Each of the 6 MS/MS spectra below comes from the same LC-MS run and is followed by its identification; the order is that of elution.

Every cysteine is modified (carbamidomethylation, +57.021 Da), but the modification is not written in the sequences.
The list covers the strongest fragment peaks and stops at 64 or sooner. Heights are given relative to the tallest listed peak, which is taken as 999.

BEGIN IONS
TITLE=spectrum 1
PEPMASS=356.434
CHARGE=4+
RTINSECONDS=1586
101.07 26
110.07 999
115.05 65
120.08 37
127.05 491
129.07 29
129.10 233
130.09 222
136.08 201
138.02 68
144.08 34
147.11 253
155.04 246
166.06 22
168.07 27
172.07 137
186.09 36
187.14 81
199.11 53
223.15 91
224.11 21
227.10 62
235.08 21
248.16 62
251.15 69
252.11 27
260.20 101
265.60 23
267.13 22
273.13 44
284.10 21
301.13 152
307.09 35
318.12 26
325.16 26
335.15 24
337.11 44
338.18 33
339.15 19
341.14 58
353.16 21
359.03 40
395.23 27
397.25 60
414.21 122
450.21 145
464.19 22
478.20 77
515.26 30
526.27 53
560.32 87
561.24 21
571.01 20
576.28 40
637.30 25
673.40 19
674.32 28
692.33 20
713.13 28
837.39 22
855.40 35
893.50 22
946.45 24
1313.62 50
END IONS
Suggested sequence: GNPENHTLYHIK, 0.99
Share of listed intensity explained: 64%
Residues whose order the peaks leave open: G1-N2, P3-T7, L8-Y9
Ion assignments:
* 110.07 = Imm-H
* 129.10 = y1-H2O
* 130.09 = y1-NH3
* 136.08 = Imm-Y
* 144.08 = a2
* 147.11 = y1
* 155.04 = b2-NH3
* 172.07 = b2
* 199.11 = int(PE-CO)
* 223.15 = int(HI-CO)
* 224.11 = int(NH-CO)
* 227.10 = int(PE)
* 251.15 = int(HI)
* 252.11 = int(NH)
* 260.20 = y2
* 273.13 = int(YH-CO)
* 301.13 = int(YH)
* 335.15 = int(NHT-H2O)
* 341.14 = int(NPE)
* 353.16 = int(NHT)
* 397.25 = y3
* 414.21 = int(LYH)
* 478.20 = int(PENH)
* 515.26 = int(HTLY)
* 673.40 = y5
* 692.33 = int(PENHTL)
* 893.50 = y7-H2O

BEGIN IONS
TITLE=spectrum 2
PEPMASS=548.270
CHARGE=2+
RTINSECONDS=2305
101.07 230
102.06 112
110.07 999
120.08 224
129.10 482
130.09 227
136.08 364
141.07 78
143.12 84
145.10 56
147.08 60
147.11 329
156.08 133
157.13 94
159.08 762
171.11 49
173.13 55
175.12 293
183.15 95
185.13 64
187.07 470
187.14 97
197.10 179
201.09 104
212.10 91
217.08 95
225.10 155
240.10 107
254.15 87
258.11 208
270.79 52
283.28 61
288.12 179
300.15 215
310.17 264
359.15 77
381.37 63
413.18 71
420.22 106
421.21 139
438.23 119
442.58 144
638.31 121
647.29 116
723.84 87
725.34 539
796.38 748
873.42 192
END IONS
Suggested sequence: DAIASAEQYK, 0.99
Share of listed intensity explained: 63%
Residues whose order the peaks leave open: D1-A2, A6-E7
Ion assignments:
* 101.07 = Imm-Q
* 102.06 = Imm-E
* 129.10 = y1-H2O
* 130.09 = y1-NH3
* 136.08 = Imm-Y
* 147.11 = y1
* 157.13 = int(AI-CO)
* 159.08 = a2
* 185.13 = int(AI)
* 187.07 = b2
* 201.09 = int(AE)
* 240.10 = int(EQ-H2O)
* 258.11 = int(EQ)
* 288.12 = int(SAE)
* 300.15 = b3
* 310.17 = y2
* 359.15 = int(ASAE)
* 420.22 = y3-H2O
* 421.21 = y3-NH3
* 438.23 = y3
* 638.31 = y5
* 725.34 = y6
* 796.38 = y7

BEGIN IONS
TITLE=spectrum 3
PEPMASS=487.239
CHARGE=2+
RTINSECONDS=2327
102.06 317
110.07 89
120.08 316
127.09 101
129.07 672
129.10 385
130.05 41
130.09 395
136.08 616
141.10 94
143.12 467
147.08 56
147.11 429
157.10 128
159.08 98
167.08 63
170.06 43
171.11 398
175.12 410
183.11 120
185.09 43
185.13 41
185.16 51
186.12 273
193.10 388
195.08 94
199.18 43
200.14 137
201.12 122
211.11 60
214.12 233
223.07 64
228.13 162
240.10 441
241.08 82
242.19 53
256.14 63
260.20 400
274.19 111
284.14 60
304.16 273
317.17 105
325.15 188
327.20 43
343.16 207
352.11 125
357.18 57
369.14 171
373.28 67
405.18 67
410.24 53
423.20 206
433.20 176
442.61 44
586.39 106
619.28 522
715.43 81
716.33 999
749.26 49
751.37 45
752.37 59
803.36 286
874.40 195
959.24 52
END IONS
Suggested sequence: VASPWEER, 0.99
Share of listed intensity explained: 33%
Residues whose order the peaks leave open: none
Ion assignments:
* 102.06 = Imm-E
* 143.12 = a2
* 171.11 = b2
* 175.12 = y1
* 304.16 = y2
* 433.20 = y3
* 619.28 = y4
* 716.33 = y5
* 803.36 = y6
* 874.40 = y7

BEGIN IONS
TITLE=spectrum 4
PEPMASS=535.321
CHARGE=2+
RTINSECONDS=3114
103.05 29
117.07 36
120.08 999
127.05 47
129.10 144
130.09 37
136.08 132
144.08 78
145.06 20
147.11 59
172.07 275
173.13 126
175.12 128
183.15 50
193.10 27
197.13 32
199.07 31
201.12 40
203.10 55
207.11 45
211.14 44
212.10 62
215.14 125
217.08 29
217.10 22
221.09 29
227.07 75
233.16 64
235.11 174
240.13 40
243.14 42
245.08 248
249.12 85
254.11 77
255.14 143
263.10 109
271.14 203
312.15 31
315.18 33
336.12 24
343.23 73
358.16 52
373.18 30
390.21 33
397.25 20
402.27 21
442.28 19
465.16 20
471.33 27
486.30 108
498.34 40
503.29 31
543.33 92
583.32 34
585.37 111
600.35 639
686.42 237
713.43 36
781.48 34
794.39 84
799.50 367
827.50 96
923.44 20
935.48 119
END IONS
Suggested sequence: NGVLTVTIPR, 0.99
Share of listed intensity explained: 28%
Residues whose order the peaks leave open: N1-G2, T7-P9
Ion assignments:
* 144.08 = a2
* 172.07 = b2
* 175.12 = y1
* 254.11 = b3-NH3
* 255.14 = y2-NH3
* 271.14 = b3
* 486.30 = y4
* 585.37 = y5
* 686.42 = y6
* 781.48 = y7-H2O
* 799.50 = y7
Likely also present: EDLIPLSGAR (2+, m/z 535.80): b2 245.08, b3 358.16, y4 390.21, y5 503.29, y6 600.35, y7 713.43

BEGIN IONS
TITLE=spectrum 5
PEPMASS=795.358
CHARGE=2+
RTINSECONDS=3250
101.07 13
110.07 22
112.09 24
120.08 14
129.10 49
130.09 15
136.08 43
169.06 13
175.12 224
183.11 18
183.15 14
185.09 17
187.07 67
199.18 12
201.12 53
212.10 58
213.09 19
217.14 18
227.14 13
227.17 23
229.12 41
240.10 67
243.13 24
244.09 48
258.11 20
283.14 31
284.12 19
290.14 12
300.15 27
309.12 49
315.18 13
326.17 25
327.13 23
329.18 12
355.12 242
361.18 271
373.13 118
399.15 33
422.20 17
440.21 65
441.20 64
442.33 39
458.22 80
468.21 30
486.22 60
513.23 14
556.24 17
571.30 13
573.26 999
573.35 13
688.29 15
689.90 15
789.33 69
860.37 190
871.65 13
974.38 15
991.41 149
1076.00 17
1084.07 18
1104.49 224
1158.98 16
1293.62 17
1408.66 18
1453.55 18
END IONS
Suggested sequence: EGADILMATDPDADR, 0.99
Share of listed intensity explained: 80%
Residues whose order the peaks leave open: E1-G2, P11-D12
Ion assignments:
* 112.09 = Imm-R-NH3
* 169.06 = b2-H2O
* 175.12 = y1
* 185.09 = int(DP-CO)
* 187.07 = b2
* 199.18 = int(IL-CO)
* 201.12 = int(DI-CO)
* 213.09 = int(DP)
* 227.17 = int(IL)
* 229.12 = int(DI)
* 240.10 = b3-H2O
* 244.09 = int(GAD)
* 258.11 = b3
* 284.12 = int(PDA)
* 290.14 = y2
* 300.15 = int(ADI)
* 355.12 = b4-H2O
* 361.18 = y3
* 373.13 = b4
* 399.15 = int(DPDA)
* 458.22 = a5
* 468.21 = b5-H2O
* 486.22 = b5
* 556.24 = y5-NH3
* 573.26 = y5
* 688.29 = y6
* 789.33 = y7
* 860.37 = y8
* 974.38 = y9-NH3
* 991.41 = y9
* 1104.49 = y10

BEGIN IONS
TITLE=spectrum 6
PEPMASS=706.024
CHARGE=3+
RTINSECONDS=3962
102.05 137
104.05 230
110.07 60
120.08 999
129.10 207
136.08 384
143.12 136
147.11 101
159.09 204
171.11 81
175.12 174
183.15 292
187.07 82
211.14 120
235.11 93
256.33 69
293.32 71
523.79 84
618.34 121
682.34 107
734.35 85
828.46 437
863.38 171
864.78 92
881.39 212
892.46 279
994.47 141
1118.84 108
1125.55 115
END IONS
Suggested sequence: EGVETHVEIMVPIVM(ox)NFR, 0.90
Share of listed intensity explained: 68%
Residues whose order the peaks leave open: E1-G2, V3-E8, M10-V11, P12-I13, V14-F17
Ion assignments:
* 102.05 = a1
* 104.05 = Imm-M
* 110.07 = Imm-H
* 120.08 = Imm-F
* 175.12 = y1
* 183.15 = int(PI-CO)
* 187.07 = b2
* 211.14 = int(PI)
* 618.34 = y10^2+
* 682.34 = y5
* 734.35 = b7-H2O
* 828.46 = y7-CH4SO
* 863.38 = b8-H2O
* 881.39 = b8
* 892.46 = y7
* 994.47 = b9

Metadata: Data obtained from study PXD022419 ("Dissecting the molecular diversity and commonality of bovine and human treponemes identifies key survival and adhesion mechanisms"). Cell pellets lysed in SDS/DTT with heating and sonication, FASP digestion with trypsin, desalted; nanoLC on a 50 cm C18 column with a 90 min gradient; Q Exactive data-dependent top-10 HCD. Digestion protease: trypsin. Analysis was carried out on Q Exactive.